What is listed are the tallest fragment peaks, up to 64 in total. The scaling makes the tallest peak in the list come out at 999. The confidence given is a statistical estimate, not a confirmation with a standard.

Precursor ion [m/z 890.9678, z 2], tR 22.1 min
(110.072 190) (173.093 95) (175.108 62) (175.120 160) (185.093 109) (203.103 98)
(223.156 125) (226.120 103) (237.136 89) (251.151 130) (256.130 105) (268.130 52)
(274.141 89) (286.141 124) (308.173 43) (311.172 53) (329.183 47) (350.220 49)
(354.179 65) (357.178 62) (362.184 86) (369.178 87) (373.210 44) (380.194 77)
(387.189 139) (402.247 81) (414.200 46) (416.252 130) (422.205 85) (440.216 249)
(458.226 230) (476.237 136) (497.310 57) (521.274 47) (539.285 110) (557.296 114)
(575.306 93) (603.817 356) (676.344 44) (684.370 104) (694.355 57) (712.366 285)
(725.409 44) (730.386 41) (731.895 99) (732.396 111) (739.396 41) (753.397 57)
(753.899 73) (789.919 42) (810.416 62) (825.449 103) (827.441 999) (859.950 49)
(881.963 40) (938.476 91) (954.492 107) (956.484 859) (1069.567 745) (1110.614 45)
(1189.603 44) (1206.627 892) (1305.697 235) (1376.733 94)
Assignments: y1 175.120 | y3 402.247 | y6 730.386 | y7 827.441 | y8 956.484 | y9 1069.567 | y10 1206.627 | y10^2 603.817 | y11 1305.697 | y12 1376.733 | y13^2 739.396 | y14^2 789.919 | b2 203.103 | b5 476.237 | b6 575.306 | b7 712.366 | b8 825.449 | b9 954.492 | y7-17 810.416 | y8-18 938.476 | y10-17 1189.603 | b2-18 185.093 | b3-18 286.141 | b4-18 387.189 | b5-18 458.226 | b6-18 557.296 | b7-18 694.355 | a2 175.108 | a7 684.370 | precursor-18^2 881.963 | int. TA 173.093 | int. HI-28 223.156 | int. VH 237.136 | int. HI 251.151 | int. TTA-18 256.130 | int. TTA 274.141 | int. AVH 308.173 | int. VHI 350.220 | int. EQV 357.178 | int. TTAV 373.210 | int. HIQ[+0.9840] 380.194 | immonium H 110.072
Best match: TTTTAVHIQ[+0.9840]PAQEQVR [secure]
Modifications: deamidation on Q9
Matched intensity: 81%
Source protein: Titin (TTN, Q8WZ42)
Position in protein: 453-468
Precursor neutral mass: 1779.921 Da
Residues the ladder does not order: A11-E13, Q14-V15

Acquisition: The sample under study is from Homo sapiens. Conditions of this sample: clinical group: histologically normal; time: adult; material: heart; extract: basic reversed-phase peptide fractionation; method: basic reversed-phase fractionation, LTQ Orbitrap Velos; fraction: 26. The protease here was trypsin. The technique used to fragment the peptides was HCD.